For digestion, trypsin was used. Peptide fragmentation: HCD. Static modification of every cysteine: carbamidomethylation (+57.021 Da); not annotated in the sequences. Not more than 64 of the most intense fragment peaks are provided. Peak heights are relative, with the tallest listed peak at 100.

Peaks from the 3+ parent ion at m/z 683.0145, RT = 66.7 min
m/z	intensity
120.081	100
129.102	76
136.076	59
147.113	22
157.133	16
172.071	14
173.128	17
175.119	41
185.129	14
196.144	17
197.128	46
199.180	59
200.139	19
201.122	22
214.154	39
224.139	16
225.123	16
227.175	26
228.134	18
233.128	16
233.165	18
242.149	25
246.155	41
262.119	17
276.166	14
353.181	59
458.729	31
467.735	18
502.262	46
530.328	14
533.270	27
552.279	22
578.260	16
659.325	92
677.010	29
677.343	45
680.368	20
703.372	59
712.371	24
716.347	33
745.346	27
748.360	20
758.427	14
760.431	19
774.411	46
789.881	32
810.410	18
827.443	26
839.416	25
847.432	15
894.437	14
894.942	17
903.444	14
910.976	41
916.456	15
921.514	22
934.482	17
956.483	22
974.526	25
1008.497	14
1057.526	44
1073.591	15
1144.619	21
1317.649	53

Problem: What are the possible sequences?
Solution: QLQVFNPYTEFKEFTR [very high, 99%]

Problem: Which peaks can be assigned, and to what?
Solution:
120.081  F immonium
659.325  y10++
136.076  Y immonium
353.181  b3-NH3
1317.649  y10
677.343  p-NH3+++
1057.526  y8
175.119  y1
214.154  a2
716.347  y11++
789.881  y12++
677.010  p-H2O+++
827.443  b7
839.416  y13++
242.149  b2
712.371  b6-H2O
956.483  y7
552.279  y4
680.368  y5
200.139  internal QV-CO
228.134  internal QV
810.410  b7-NH3
894.942  y14-NH3++
262.119  internal FN
225.123  b2-NH3
224.139  b2-H2O
894.437  y14-H2O++
903.444  y14++
276.166  y2

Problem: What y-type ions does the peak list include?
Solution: y1, y2, y4, y5, y7, y8, y10, y11, y12, y13 and y14.

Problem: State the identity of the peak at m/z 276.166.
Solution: The signal at m/z 276.166 is annotated y2: the last 2 residues (TR), charge 1+.

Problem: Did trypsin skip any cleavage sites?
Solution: 1, C-terminal to K12.